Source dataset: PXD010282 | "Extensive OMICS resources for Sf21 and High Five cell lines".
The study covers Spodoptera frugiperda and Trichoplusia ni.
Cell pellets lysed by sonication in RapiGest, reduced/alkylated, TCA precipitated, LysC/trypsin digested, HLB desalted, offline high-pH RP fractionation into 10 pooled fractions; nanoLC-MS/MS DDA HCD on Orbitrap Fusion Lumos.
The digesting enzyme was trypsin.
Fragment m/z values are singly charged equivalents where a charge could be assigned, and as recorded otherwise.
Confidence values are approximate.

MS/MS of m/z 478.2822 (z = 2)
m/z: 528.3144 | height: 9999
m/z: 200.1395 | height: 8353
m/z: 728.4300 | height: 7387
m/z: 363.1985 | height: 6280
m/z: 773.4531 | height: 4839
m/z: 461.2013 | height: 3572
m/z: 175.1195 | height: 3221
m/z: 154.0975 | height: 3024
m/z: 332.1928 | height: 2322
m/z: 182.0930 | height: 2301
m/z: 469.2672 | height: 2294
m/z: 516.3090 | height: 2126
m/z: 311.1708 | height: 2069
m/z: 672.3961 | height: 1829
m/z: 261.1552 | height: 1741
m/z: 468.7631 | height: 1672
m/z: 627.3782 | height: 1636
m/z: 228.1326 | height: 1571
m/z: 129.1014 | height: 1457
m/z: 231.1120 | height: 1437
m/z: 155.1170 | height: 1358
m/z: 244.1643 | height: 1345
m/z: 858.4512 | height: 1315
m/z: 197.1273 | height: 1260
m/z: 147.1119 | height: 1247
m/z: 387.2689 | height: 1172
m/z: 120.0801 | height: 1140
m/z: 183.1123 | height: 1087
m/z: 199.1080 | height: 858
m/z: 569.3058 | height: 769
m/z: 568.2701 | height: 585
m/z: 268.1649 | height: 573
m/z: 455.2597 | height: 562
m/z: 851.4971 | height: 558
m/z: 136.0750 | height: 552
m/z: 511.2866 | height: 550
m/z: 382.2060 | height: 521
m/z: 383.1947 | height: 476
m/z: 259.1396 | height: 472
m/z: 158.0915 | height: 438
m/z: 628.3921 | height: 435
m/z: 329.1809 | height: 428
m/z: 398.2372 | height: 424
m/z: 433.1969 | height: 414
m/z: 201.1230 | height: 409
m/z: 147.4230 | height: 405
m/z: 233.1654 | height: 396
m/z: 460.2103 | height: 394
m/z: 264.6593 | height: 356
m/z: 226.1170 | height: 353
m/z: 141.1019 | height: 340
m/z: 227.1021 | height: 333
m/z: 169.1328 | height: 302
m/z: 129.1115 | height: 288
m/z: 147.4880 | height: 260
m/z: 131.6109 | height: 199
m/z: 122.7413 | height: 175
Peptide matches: {"NLTVPVANK": "very strong"}
PTMs: none
Chemical formula: C42H74N12O13
Cleavages seen: 6 of 8
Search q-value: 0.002
Neutral mass: 954.550 Da
Order taken from the database: N1-L2, P5-V6
Fragment matches: y1 (147.1119); y2 (261.1552); y3 (332.1928); y5 (528.3144); y5^2 (264.6593); y6 (627.3782); y7 (728.4300); b2 (228.1326); b3 (329.1809); y1-H2O (129.1014); y5-NH3 (511.2866); b3-H2O (311.1708); a2 (200.1395); VP-CO internal (169.1328); TV-H2O internal (183.1123); VP internal (197.1273); TV internal (201.1230); PVA internal (268.1649); PVAN internal (382.2060)